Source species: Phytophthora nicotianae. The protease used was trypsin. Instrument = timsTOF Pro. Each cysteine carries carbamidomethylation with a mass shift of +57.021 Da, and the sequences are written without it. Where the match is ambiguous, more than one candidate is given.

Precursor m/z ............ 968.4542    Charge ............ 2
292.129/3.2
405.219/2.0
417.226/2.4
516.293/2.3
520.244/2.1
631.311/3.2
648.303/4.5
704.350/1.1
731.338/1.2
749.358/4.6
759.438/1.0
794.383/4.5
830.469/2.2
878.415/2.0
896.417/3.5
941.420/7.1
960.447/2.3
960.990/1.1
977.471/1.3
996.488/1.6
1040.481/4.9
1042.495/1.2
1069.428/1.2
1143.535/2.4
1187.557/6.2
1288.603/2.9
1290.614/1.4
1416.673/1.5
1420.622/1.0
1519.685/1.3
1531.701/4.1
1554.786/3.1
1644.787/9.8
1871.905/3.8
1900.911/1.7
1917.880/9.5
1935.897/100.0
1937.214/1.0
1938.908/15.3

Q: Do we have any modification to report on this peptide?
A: Yes; oxidation on M10.

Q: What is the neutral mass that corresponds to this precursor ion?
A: 1934.894 Da, calculated as (m/z − 1.00728) × 2.

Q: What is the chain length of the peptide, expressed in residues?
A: Residues: 17.

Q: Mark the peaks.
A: 417.226 y4; 516.293 y5; 631.311 y6; 794.383 y7; 941.420 y8; 1040.481 y9; 1187.557 y10; 1288.603 y11; 1416.673 y13; 1531.701 y14; 1644.787 y15; 292.129 b2; 405.219 b3; 520.244 b4; 648.303 b6; 749.358 b7; 896.417 b8; 1420.622 b12; 1519.685 b13; 731.338 b7-H2O; 878.415 b8-H2O; 977.471 b9-H2O; 1935.897 p

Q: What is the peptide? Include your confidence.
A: YQIDGATFVM(+15.99)YDVGGQR [0.99]

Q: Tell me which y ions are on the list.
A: y4, y5, y6, y7, y8, y9, y10, y11, y13, y14 and y15.

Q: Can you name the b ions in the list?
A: b2, b3, b4, b6, b7, b8, b12 and b13.

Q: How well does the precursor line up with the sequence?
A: From the calculated m/z, 968.4489, an error of +5.5 ppm follows.